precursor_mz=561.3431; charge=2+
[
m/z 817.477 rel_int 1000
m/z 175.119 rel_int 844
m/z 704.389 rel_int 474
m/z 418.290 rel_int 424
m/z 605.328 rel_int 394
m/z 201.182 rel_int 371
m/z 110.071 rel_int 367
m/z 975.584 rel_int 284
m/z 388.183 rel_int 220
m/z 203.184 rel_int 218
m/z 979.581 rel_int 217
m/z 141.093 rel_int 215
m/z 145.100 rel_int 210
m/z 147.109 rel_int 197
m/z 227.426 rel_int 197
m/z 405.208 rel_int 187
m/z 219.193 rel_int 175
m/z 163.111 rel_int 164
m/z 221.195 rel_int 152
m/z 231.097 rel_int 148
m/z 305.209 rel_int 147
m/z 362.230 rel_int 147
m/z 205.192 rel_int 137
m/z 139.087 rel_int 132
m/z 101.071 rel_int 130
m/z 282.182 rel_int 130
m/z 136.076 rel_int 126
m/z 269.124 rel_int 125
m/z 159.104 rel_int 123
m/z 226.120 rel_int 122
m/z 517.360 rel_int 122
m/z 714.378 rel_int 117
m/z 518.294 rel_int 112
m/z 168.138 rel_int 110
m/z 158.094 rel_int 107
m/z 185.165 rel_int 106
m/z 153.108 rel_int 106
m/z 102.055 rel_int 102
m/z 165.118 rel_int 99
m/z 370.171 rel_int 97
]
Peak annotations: {"102.055": "immonium E", "158.094": "y1-NH3", "175.119": "y1", "388.183": "y3-NH3", "405.208": "y3", "418.290": "b1", "517.360": "b2", "518.294": "y4", "605.328": "y5", "704.389": "y6"}
Likeliest peptide: [+304.2054]-IVSITER - 0.75 / [+304.2054]-LVSLTER - 0.20
Leucine and isoleucine cannot be told apart here.
Measured neutral mass: 1120.672 Da

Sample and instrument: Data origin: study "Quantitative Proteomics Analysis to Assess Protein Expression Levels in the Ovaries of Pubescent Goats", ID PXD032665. Source species: Capra hircus. Experimental condition: strain: Anhui white goat; material: ovary; itraq mix: prepubertal and pubertal ovaries. Cleavage enzyme: trypsin. Spectra from Q Exactive HF.